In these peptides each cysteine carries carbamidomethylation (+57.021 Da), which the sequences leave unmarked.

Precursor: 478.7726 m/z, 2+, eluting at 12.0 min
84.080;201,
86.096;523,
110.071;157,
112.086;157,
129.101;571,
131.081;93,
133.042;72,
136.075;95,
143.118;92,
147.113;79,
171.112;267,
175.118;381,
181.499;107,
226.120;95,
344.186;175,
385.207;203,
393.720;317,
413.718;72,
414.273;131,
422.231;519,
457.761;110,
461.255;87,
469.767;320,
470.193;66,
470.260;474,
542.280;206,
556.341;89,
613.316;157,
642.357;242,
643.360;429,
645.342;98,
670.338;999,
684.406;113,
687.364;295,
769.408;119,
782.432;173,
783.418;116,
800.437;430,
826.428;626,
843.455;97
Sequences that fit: {"LGVGANNRR": "95%"}
Intensity explained: 65% | Bond coverage: 4 of 8 | Species: Toxoplasma gondii | Measured neutral mass: 955.531 Da | Stretches of unproven order: G4-R8
Annotated peaks: 175.118: y1, 687.364: y6, 344.186: y6^2+, 393.720: y7^2+, 843.455: y8, 422.231: y8^2+, 171.112: b2, 782.432: b8, 542.280: y4-17, 613.316: y5-17, 670.338: y6-17, 769.408: y7-17, 385.207: y7-17^2+, 826.428: y8-17, 413.718: y8-17^2+, 143.118: a2, 469.767: p-18^2+, 470.260: p-17^2+, 86.096: imm. L/I, 112.086: imm. R-17

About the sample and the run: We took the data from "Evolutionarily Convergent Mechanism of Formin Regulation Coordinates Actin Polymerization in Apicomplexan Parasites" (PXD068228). Source organism: Toxoplasma gondii ME49. Sample conditions: strain: ME49; extract: in-gel tryptic digest. Digestion protease: trypsin. Spectra were acquired on Orbitrap Eclipse.